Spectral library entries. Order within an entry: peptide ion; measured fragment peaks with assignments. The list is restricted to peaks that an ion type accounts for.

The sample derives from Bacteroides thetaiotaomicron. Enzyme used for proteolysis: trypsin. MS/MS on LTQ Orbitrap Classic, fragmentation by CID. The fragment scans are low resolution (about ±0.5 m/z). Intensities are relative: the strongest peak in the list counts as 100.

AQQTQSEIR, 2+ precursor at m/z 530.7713
m/z 175.1 I 6 "y1"
m/z 183.1 I 5 "b2-17"
m/z 200.1 I 13 "b2"
m/z 288.2 I 10 "y2"
m/z 328.3 I 6 "b3"
m/z 411.3 I 1 "b4-18"
m/z 422.5 I 13 "y7-18^2+"
m/z 429.2 I 5 "b4"
m/z 431.4 I 11 "y7^2+"
m/z 495.5 I 4 "y8^2+"
m/z 504.4 I 31 "y4"
m/z 505.5 I 4 "y4 13C"
m/z 522.0 I 100 "parent-18^2+"
m/z 539.4 I 2 "b5-18"
m/z 540.4 I 3 "b5-17"
m/z 557.3 I 9 "b5"
m/z 632.4 I 10 "y5"
m/z 633.5 I 2 "y5 13C"
m/z 644.3 I 3 "b6"
m/z 733.5 I 31 "y6"
m/z 734.6 I 5 "y6 13C"
m/z 755.5 I 3 "b7-18"
m/z 773.4 I 4 "b7"
m/z 843.5 I 7 "y7-18"
m/z 861.6 I 67 "y7"
m/z 862.6 I 14 "y7 13C"
m/z 868.4 I 2 "b8-18"
m/z 886.4 I 9 "b8"
m/z 887.4 I 2 "b8 13C"
Est. probability: 99%